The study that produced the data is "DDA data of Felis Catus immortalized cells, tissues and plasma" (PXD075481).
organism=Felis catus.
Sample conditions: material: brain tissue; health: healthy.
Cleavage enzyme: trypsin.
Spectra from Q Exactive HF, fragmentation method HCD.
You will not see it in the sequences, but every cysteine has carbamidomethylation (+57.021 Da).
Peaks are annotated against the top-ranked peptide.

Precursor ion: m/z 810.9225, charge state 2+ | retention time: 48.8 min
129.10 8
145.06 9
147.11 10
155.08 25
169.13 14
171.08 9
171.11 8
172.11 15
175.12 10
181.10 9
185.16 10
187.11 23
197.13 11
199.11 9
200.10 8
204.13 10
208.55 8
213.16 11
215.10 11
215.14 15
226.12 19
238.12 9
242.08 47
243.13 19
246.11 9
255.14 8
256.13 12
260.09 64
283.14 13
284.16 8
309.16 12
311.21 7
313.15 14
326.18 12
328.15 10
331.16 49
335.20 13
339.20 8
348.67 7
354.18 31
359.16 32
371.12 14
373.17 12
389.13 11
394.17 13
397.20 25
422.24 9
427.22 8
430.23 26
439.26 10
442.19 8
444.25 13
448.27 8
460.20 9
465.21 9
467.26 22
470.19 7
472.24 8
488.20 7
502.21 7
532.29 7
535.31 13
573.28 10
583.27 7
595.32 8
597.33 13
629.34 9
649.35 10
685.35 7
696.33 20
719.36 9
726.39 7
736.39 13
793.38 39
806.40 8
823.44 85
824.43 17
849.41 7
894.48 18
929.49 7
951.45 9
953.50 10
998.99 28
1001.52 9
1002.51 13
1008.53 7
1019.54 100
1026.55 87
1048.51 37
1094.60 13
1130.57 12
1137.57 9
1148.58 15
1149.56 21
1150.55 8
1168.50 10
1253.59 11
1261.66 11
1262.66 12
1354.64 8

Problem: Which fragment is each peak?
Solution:
147.11 y(1)
204.13 y(2)
430.23 y(4)
719.36 y(7)
929.49 y(9)
1026.55 y(10)
226.12 b(3)
283.14 b(4)
354.18 b(5)
467.26 b(6)
595.32 b(7)
129.10 y(1)-H2O
187.11 y(2)-NH3
1008.53 y(10)-H2O
1137.57 y(11)-NH3
255.14 a(4)
326.18 a(5)
439.26 a(6)

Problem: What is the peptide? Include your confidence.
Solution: AGPGALQPPLTSTPEGK
Match confidence: 0.90
Alternative assignments: nothing close
Likely also present: GSDVLEPVSSNSLSTK (2+), giving b(2) 145.06, b(3) 260.09, b(4) 359.16, y(4) 448.27, b(5) 472.24, y(5) 535.31, y(6) 649.35, y(7) 736.39, y(10) 1019.54, y(11) 1148.58, y(12) 1261.66